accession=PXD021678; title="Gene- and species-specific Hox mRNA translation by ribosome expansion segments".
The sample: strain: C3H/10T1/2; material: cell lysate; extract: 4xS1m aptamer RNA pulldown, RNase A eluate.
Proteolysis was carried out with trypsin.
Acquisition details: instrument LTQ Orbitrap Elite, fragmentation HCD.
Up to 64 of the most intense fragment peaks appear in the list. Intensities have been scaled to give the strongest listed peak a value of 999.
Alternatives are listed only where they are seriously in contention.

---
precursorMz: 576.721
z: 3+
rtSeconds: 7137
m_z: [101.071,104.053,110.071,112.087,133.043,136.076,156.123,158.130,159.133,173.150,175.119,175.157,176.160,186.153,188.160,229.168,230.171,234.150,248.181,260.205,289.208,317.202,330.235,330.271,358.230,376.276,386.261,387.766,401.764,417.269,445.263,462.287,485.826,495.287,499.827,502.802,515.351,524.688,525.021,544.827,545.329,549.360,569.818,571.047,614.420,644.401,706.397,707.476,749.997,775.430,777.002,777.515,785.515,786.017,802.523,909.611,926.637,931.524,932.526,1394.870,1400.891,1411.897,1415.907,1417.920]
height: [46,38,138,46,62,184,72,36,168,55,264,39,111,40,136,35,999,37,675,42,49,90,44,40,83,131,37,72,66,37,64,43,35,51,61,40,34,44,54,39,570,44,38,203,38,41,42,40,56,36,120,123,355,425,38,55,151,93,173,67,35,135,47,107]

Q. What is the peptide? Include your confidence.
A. [TMT6plex]-SQK[TMT6plex]PVVVK[TMT6plex]R [near certain]

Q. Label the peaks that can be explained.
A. y1 at 175.12, y6 at 926.64, b1 at 317.20, b2 at 445.26, b3 at 802.52, b3++ at 401.76, b5++ at 499.83, b6++ at 549.36, b8++ at 777.52, y2-NH3 at 515.35, y3-NH3 at 614.42, y6-NH3 at 909.61, a1 at 289.21, a2 at 417.27, precursor-NH3+++ at 571.05, imm(Q) at 101.07, imm(R-NH3) at 112.09, tag ion at 230.17

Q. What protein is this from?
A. Large ribosomal subunit protein eL28 (Rpl28, P41105), residues 120 to 128.